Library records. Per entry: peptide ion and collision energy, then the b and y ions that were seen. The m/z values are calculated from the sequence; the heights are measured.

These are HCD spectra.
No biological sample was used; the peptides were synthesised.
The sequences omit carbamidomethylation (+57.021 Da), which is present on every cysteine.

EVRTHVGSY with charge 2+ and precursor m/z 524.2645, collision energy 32
182.081 41 y(1)
269.113 27 y(2)
312.167 41 b(5)^2
326.135 11 y(3)
361.701 18 b(6)^2
385.219 5 b(3)
390.212 39 b(7)^2
410.209 1 y(7)^2
433.728 35 b(8)^2
459.743 13 y(8)^2
486.267 5 b(4)
562.262 2 y(5)
623.326 100 b(5)
663.310 2 y(6)
722.394 24 b(6)
779.416 10 b(7)
819.411 5 y(7)
866.448 4 b(8)

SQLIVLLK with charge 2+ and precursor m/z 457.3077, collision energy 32
147.113 20 y(1)
216.098 100 b(2)
260.197 30 y(2)
329.182 15 b(3)
373.281 32 y(3)
442.266 3 b(4)
472.349 29 y(4)
541.334 2 b(5)
585.433 30 y(5)
698.517 56 y(6)

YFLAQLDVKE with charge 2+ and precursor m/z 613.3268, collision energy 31
148.060 4 y(1)
276.155 36 y(2)
311.139 100 b(2)
366.200 2 y(6)^2
375.224 22 y(3)
424.223 21 b(3)
458.261 6 y(8)^2
490.251 17 y(4)
495.260 5 b(4)
531.795 1 y(9)^2
603.335 17 y(5)
623.319 4 b(5)
731.393 19 y(6)
802.430 60 y(7)
851.430 3 b(7)
915.515 78 y(8)
1062.583 14 y(9)

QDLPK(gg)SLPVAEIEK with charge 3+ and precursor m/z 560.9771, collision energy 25
147.113 1 y(1)
244.093 5 b(2)
348.687 1 b(5)^2
357.177 9 b(3)
392.203 1 b(6)^2
393.224 59 y(7)^2
448.745 9 b(7)^2
449.766 3 y(8)^2
454.230 2 b(4)
497.272 1 b(8)^2
518.282 2 y(4)
589.319 10 y(5)
662.877 9 y(11)^2
688.388 7 y(6)
696.367 2 b(5)
719.419 3 y(12)^2
783.400 3 b(6)
785.440 100 y(7)
896.484 8 b(7)
898.524 3 y(8)
985.556 4 y(9)

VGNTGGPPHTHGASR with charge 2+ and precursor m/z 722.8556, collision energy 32
157.097 4 b(2)
175.119 22 y(1)
262.151 17 y(2)
271.140 17 b(3)
333.188 4 y(3)
372.188 9 b(4)
383.191 9 y(7)^2
390.210 57 y(4)
431.718 13 y(8)^2
480.244 100 y(9)^2
508.755 39 y(10)^2
527.268 52 y(5)
528.255 9 b(11)^2
537.265 35 y(11)^2
587.789 52 y(12)^2
628.316 48 y(6)
635.800 9 b(14)^2
644.811 39 y(13)^2
673.321 61 y(14)^2
765.375 17 y(7)
817.395 17 b(9)
862.428 48 y(8)
918.443 13 b(10)
959.481 65 y(9)
1016.502 35 y(10)
1055.502 22 b(11)
1073.524 57 y(11)
1112.523 4 b(12)
1174.571 9 y(12)
1183.560 4 b(13)
1270.592 9 b(14)
1345.636 4 y(14)

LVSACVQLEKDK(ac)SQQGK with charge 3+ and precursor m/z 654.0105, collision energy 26
213.160 10 b(2)
300.192 1 b(3)
665.852 3 y(11)^2
715.386 4 y(12)^2
717.389 1 y(6)
795.401 9 y(13)^2
830.920 7 y(14)^2
832.416 1 y(7)
874.436 100 y(15)^2
923.970 8 y(16)^2
1089.553 1 y(9)
1202.638 1 y(10)

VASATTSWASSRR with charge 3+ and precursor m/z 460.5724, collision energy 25
171.113 11 b(2)
425.220 1 y(7)^2
475.744 3 y(8)^2
526.268 9 y(9)^2
561.786 8 y(10)^2
605.302 100 y(11)^2
640.821 45 y(12)^2

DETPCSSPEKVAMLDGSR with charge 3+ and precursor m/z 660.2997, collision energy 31
175.119 6 y(1)
245.077 45 b(2)
319.172 20 y(3)
346.124 10 b(3)
424.718 2 y(8)^2
434.199 11 y(4)
488.766 2 y(9)^2
547.283 14 y(5)
566.235 2 b(10)^2
601.814 10 y(11)^2
645.330 7 y(12)^2
678.324 18 y(6)
688.846 13 y(13)^2
749.361 27 y(7)
768.861 22 y(14)^2
817.387 100 y(15)^2
848.429 13 y(8)
867.911 24 y(16)^2
932.432 1 y(17)^2
976.524 3 y(9)
1202.620 11 y(11)
1289.652 1 y(12)
1376.684 4 y(13)

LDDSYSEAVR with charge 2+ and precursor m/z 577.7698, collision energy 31
175.119 13 y(1)
229.118 37 b(2)
274.187 4 y(2)
344.145 15 b(3)
345.224 15 y(3)
431.177 8 b(4)
474.267 12 y(4)
561.299 70 y(5)
724.362 48 y(6)
811.394 49 y(7)
926.421 100 y(8)
1041.448 73 y(9)